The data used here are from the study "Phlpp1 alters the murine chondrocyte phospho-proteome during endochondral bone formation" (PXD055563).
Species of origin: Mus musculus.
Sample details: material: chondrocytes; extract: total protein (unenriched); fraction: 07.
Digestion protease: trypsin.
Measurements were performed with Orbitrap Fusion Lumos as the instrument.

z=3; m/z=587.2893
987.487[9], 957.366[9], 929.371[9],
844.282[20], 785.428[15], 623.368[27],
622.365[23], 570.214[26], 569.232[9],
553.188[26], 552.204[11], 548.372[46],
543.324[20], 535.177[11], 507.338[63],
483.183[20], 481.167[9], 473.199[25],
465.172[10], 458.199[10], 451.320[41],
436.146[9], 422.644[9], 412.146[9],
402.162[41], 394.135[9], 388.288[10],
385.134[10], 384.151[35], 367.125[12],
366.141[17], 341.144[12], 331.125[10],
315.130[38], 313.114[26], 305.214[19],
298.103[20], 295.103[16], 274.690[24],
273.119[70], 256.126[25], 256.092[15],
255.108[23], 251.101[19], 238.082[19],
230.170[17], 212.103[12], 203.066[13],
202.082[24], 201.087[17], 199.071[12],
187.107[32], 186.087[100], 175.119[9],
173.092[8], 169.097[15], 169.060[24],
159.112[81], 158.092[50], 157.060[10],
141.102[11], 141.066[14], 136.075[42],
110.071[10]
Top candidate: C[Carbamidomethyl]NC[Carbamidomethyl]QSHGIPASPK[TMTpro]
Confidence in the match: 60%
Other possibilities: something unlisted 40%
Peak annotations: 110.071 is imm H, 274.690 is y2++, 305.214 is whole tag, 394.135 is b6++, 422.644 is b7++, 451.320 is y1, 548.372 is y2, 844.282 is b7, 929.371 is a8, 957.366 is b8